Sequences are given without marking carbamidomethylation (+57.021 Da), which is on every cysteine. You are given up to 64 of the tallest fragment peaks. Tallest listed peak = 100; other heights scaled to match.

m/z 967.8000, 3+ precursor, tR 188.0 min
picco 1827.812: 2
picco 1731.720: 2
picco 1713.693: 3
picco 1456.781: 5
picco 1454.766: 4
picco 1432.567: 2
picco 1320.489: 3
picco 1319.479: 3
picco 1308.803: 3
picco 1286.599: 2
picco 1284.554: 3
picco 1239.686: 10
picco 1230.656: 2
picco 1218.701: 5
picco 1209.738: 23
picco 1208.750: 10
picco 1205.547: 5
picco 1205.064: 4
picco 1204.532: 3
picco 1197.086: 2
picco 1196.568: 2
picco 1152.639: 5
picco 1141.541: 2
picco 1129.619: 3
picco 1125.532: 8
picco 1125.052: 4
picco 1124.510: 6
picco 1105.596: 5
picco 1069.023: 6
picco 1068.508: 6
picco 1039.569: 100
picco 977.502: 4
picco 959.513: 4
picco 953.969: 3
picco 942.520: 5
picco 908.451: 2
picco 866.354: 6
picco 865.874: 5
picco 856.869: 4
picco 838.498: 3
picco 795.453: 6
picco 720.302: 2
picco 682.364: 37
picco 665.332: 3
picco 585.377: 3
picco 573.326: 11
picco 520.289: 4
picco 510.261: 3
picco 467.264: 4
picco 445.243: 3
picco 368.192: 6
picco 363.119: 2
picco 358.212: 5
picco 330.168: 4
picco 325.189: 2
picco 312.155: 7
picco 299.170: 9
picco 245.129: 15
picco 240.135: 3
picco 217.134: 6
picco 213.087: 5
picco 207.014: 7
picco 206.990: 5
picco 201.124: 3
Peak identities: y6+ at 682.36, y7+ at 795.45, y8+ at 942.52, y9+ at 1039.57, y9++ at 520.29, y10+ at 1152.64, y11+ at 1239.69, b3+ at 299.17, b11+ at 1141.54, y6-NH3+ at 665.33, b5-NH3+ at 510.26, b11-NH3+ at 1124.51, b12-NH3+ at 1284.55, b16-NH3+ at 1731.72, b16-H2O++ at 865.87, b16-NH3++ at 866.35, SL internal at 201.12, PF-CO internal at 217.13, PF internal at 245.13, IPF internal at 358.21, SIPF internal at 445.24
Call: QGLLDAYHDGACCSLSIPFIPQNPAR as its M+1 isotope
Confidence: probable, 90%
Molecular formula: C126H194N36O39S2
Theoretical neutral mass: 2899.3745 Da

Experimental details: Sampled organism(s): Homo sapiens. Protein cleavage by trypsin. Peptide fragmentation: HCD.